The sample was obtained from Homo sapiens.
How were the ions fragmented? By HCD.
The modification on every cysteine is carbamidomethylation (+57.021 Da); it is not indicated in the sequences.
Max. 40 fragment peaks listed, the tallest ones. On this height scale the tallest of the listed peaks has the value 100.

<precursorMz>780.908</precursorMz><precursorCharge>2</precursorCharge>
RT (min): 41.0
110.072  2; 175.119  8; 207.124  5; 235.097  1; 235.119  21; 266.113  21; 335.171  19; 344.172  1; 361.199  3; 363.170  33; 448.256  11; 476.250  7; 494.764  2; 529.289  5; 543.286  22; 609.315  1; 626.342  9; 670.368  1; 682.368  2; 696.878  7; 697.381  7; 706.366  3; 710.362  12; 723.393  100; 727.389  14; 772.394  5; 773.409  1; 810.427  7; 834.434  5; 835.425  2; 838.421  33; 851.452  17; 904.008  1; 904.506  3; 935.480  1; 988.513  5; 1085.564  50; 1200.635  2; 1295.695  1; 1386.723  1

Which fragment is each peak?
y1 175.119, y2 361.199, y4 529.289, y5 626.342, y6 723.393, y7 851.452, y8 988.513, y8++ 494.764, y9 1085.564, y9++ 543.286, y11 1295.695, y12++ 696.878, b3 266.113, b4 363.170, b5 476.250, b7 710.362, b8 838.421, b9 935.480, y2-NH3 344.172, y5-NH3 609.315, y6-NH3 706.366, y7-NH3 834.434, a4 335.171, a5 448.256, a7 682.368, a8 810.427, p-NH3++ 772.394, int(PH-CO) 207.124, int(PH) 235.119, int(PPLPHQ) 670.368, imm. H 110.072, y12++ iso1 697.381

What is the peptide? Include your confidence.
#1 (pyro)-QGPPLPHQPPPAWR (secure, 99%)

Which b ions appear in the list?
b3, b4, b5, b7, b8 and b9.